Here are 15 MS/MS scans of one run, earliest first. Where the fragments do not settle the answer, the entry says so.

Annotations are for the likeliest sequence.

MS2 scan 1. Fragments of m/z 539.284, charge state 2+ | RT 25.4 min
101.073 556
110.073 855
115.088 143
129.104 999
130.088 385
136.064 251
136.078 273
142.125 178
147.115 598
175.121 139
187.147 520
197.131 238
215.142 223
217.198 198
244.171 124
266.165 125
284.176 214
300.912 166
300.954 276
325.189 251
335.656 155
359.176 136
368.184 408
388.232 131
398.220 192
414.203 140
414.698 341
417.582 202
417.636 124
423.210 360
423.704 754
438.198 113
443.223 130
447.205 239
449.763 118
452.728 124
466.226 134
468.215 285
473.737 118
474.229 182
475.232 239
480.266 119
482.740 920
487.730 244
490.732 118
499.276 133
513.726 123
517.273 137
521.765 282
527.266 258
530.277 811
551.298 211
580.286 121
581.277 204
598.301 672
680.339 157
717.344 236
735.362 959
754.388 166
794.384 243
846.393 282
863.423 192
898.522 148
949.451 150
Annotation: no assignments
Possible identities: none found

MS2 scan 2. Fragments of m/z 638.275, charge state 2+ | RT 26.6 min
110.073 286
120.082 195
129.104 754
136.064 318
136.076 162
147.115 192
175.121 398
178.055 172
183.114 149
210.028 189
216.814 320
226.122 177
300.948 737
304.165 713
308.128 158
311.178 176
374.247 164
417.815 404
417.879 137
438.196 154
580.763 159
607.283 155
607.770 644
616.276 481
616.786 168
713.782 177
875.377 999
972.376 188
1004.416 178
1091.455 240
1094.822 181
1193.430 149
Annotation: no assignments
Possible identities: not identified

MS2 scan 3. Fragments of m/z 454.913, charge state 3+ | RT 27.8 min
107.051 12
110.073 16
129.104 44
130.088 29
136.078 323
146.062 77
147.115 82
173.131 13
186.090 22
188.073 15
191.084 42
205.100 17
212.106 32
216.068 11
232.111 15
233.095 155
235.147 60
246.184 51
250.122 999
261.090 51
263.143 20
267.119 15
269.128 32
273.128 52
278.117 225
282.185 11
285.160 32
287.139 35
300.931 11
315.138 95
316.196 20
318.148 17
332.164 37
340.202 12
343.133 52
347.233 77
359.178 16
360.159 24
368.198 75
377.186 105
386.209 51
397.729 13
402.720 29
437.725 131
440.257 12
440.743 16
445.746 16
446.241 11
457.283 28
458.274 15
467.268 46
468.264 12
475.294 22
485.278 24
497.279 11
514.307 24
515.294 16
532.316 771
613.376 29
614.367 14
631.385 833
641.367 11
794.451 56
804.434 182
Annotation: no assignments
Possible identities: no peptide assigned

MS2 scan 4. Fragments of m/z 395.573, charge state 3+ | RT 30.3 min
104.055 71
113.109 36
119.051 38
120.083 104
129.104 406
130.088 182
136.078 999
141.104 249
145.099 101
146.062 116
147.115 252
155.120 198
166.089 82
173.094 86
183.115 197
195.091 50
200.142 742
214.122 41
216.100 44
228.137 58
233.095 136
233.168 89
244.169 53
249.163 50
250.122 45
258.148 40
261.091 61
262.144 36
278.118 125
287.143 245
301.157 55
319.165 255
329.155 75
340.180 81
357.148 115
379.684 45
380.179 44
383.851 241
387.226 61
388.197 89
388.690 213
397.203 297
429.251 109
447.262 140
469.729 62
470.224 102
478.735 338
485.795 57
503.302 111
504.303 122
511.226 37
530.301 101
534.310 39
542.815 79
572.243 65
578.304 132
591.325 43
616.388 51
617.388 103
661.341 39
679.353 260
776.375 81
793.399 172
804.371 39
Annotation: no assignments
Possible identities: no reliable match

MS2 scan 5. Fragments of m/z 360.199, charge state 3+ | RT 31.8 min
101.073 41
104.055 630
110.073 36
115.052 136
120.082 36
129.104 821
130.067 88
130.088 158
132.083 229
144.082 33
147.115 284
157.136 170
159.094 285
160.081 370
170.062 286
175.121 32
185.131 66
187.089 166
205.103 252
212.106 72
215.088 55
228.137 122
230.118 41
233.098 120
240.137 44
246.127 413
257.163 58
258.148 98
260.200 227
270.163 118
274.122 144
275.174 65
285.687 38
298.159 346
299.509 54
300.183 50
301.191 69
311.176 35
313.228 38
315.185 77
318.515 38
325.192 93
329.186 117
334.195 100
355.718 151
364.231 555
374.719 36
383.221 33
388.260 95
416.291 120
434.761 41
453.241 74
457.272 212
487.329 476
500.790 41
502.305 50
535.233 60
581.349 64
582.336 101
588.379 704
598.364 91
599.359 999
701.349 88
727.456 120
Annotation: no assignments
Possible identities: unknown

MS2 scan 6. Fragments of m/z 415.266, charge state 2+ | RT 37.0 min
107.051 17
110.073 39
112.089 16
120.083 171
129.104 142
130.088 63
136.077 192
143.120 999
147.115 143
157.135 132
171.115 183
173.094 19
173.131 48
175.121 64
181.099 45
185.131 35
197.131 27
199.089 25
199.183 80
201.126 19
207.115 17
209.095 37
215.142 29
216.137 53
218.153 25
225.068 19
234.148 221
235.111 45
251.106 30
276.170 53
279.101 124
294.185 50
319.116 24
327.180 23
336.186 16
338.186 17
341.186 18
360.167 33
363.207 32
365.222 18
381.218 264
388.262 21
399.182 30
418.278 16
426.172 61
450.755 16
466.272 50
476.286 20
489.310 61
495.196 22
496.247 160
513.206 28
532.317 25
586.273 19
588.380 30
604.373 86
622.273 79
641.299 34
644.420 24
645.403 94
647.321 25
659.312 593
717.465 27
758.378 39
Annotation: no assignments
Possible identities: not identified

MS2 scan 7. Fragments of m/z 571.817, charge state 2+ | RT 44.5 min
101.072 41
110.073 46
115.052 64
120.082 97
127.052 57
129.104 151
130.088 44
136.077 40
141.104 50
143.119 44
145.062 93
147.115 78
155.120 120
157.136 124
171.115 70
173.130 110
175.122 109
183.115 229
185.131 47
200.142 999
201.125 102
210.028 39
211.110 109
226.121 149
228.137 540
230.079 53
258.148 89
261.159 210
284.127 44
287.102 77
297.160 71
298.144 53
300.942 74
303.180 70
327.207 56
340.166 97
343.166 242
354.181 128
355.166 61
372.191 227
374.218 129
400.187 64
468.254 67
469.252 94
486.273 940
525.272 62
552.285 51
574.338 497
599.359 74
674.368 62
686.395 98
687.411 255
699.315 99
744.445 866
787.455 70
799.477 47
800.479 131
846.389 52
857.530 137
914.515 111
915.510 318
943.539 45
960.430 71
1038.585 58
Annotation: no assignments
Possible identities: unidentified

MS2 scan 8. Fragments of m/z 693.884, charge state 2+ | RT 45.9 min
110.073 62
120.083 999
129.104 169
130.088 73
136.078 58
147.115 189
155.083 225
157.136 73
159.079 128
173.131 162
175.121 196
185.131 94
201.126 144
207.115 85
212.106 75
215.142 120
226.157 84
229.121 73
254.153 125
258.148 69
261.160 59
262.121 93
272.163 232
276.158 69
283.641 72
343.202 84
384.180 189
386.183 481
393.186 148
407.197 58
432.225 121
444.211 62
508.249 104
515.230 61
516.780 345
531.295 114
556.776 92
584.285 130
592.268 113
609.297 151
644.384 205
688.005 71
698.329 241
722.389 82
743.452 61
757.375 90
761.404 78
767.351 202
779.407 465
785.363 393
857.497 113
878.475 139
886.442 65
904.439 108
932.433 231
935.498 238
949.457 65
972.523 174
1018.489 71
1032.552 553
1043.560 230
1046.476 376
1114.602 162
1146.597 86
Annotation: no assignments
Possible identities: unknown

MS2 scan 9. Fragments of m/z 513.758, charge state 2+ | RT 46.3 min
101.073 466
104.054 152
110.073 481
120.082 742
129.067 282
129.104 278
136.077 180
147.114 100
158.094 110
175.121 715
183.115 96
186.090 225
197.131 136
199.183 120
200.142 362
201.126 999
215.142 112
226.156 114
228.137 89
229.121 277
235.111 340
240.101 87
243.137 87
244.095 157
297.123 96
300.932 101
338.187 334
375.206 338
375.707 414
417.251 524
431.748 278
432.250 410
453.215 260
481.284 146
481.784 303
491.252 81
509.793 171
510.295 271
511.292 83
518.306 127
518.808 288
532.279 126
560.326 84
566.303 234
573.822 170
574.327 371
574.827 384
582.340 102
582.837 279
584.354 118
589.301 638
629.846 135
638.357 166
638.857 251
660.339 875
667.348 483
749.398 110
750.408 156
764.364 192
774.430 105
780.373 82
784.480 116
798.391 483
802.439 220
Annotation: 175.121 is y1 +R | 453.215 is y3 +YD | 566.303 is y4 +I | 667.348 is y5 +T | 798.391 is y6 +M | 229.121 is b2 +DI | 158.094 is y1-NH3 | 780.373 is y6-H2O | 201.126 is a2 | 104.054 is imm M | 136.077 is imm Y
Possible identities:
* DIMTIYDR - 90%
PTMs: none | Calculated monoisotopic mass: 1025.4852 Da | Source protein: Xylulose kinase (xylB, A0ABS7V0W3)
Probably mixed in: KPDLSAHLVGQQIAGDLER (4+, m/z 512.54): 226.156 is b2 | 417.251 is y3 | 532.279 is y4 | 589.301 is y5 | 660.339 is y6 | 749.398 is b7

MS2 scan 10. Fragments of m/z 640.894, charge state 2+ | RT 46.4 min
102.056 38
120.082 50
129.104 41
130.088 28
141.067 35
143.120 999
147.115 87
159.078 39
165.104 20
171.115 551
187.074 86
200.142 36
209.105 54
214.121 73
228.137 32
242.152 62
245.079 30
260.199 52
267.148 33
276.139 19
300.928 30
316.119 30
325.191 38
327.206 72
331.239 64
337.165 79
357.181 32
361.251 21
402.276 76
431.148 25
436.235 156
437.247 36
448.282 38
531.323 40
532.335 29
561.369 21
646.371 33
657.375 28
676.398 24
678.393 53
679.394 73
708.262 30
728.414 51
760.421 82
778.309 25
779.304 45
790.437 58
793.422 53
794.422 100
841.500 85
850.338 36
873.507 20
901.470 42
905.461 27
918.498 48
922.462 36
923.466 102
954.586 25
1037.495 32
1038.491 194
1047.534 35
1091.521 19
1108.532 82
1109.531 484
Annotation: no assignments
Possible identities: not identified

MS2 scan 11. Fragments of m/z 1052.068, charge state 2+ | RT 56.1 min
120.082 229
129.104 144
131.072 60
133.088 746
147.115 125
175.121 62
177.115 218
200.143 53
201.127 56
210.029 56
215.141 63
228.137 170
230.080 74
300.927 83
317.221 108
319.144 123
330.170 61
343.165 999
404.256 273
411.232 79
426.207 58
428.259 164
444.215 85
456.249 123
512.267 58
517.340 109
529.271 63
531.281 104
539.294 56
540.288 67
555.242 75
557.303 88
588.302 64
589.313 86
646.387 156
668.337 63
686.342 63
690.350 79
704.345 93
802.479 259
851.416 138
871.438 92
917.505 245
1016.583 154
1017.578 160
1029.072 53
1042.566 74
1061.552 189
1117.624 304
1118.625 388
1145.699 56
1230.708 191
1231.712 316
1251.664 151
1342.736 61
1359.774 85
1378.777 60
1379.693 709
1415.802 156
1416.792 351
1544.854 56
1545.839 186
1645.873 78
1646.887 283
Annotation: no assignments
Possible identities: no confident match

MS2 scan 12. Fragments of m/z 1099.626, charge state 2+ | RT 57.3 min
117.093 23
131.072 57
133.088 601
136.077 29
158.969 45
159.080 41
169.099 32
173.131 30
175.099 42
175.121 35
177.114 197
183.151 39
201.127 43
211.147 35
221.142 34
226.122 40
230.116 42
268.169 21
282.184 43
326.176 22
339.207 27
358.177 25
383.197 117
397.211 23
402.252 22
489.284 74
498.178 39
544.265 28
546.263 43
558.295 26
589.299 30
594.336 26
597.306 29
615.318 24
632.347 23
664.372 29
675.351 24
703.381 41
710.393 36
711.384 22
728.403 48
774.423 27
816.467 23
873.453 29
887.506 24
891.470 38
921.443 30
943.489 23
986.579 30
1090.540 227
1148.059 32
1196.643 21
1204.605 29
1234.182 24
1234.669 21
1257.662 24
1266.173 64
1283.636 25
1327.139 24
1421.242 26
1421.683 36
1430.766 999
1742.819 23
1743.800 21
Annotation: no assignments
Possible identities: no peptide assigned

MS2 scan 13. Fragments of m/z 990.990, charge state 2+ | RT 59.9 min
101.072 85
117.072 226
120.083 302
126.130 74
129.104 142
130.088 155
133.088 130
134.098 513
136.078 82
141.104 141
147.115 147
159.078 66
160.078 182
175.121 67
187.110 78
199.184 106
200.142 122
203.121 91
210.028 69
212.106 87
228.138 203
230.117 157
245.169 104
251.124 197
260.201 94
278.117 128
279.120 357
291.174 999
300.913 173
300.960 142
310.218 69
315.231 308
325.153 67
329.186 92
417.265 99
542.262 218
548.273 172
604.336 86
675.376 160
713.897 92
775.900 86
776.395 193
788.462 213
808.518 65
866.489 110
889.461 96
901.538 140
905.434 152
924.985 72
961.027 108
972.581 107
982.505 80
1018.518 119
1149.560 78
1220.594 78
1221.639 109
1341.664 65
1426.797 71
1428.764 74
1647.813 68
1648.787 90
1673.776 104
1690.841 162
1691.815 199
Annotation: no assignments
Possible identities: no confident match

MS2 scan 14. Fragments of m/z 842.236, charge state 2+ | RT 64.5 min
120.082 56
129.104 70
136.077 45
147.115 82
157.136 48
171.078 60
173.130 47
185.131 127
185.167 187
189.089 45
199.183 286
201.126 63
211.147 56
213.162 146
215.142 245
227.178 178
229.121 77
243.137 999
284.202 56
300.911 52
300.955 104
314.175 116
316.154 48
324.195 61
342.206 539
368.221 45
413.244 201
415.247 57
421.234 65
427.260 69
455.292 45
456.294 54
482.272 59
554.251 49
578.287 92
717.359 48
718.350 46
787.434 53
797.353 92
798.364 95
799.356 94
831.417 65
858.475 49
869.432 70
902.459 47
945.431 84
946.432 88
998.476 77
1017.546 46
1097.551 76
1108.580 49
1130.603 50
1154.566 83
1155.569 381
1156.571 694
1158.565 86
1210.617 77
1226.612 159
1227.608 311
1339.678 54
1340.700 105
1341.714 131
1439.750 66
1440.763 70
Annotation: no assignments
Possible identities: no peptide assigned

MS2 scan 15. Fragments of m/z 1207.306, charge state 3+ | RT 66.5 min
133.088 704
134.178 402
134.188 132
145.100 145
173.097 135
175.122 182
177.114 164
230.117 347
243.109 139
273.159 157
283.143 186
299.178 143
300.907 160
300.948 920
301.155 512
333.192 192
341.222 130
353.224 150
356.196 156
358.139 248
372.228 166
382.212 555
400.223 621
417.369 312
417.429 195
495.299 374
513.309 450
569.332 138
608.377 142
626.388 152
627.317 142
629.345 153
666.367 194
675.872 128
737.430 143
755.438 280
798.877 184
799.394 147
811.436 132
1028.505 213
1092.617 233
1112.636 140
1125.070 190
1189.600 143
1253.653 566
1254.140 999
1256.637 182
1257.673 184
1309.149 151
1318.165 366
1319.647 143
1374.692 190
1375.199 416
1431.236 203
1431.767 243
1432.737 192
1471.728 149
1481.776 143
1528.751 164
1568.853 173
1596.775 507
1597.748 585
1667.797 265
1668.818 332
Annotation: no assignments
Possible identities: none found

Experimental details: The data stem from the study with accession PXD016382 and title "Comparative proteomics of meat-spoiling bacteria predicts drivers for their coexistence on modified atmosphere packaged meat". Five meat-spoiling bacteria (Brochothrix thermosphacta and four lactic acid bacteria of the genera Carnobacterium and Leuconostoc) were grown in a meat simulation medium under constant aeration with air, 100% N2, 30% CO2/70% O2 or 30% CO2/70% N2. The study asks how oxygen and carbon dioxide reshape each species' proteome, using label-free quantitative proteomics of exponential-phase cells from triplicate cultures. Sample conditions: material: bacterial cells; medium: meat simulation medium; time: exponential growth phase. Digest: trypsin. Fragmentation: HCD; instrument: Q Exactive HF-X.